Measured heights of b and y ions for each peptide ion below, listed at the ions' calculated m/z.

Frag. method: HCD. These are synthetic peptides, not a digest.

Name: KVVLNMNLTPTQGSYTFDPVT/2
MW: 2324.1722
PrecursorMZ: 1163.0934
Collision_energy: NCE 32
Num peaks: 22
219.134 9 y2
228.171 2 b2
316.187 100 y3
327.239 8 b3
431.214 25 y4
440.323 8 b4
554.366 3 b5
578.282 2 y5
679.330 2 y6
685.407 11 b6
698.884 2 b13++
742.401 2 b14++
799.449 7 b7
842.393 2 y7
874.456 1 b16++
912.534 22 b8
1013.581 55 b9
1211.682 4 b11
1312.606 6 y12
1339.740 5 b12
1396.762 1 b13
1483.794 1 b14

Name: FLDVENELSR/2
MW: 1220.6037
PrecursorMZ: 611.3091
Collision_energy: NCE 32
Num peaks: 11
175.119 4 y1
261.160 18 b2
262.151 5 y2
375.235 6 y3
376.187 24 b3
504.278 4 y4
618.321 19 y5
747.363 36 y6
846.432 28 y7
961.458 100 y8
1074.543 10 y9

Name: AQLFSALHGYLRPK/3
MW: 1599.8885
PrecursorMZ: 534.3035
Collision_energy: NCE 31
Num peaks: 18
200.103 59 b2
244.166 5 y2
313.187 8 b3
400.267 3 y3
435.751 17 y7++
492.293 5 y8++
513.351 3 y4
527.811 7 y9++
571.327 29 y10++
644.862 59 y11++
676.414 4 y5
701.404 100 y12++
733.436 28 y6
765.433 1 y13++
870.494 21 y7
983.578 4 y8
1054.616 1 y9
1141.648 4 y10